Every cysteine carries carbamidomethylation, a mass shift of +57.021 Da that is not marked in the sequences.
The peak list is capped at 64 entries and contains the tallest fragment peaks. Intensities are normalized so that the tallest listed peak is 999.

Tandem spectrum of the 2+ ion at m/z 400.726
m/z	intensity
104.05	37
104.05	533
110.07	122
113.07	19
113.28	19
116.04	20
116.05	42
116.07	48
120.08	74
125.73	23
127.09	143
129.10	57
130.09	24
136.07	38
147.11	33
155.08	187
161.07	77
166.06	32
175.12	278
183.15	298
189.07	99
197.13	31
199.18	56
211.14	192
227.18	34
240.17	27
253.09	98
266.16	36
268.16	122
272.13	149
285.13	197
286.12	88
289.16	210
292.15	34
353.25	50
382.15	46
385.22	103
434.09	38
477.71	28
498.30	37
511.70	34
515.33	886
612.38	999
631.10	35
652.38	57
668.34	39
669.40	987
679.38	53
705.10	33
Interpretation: MGPLINR
Assignment confidence: very strong, 98%
Other possibilities: none close
Calculated monoisotopic mass: 799.4374 Da
Explained intensity: 80%
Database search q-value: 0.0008
Fragment ions: 104.05 imm(M), 127.09 int. GP-28, 155.08 int. GP, 161.07 a2, 175.12 y1, 183.15 int. PL-28, 189.07 b2, 199.18 int. LI-28, 211.14 int. PL, 227.18 int. LI, 268.16 int. GPL, 272.13 y2-17, 286.12 b3, 289.16 y2, 385.22 y3-17, 498.30 y4-17, 515.33 y4, 612.38 y5, 652.38 y6-17, 669.40 y6

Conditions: The protein sample was treated with trypsin for digestion. Acquisition was done on Orbitrap Fusion Lumos.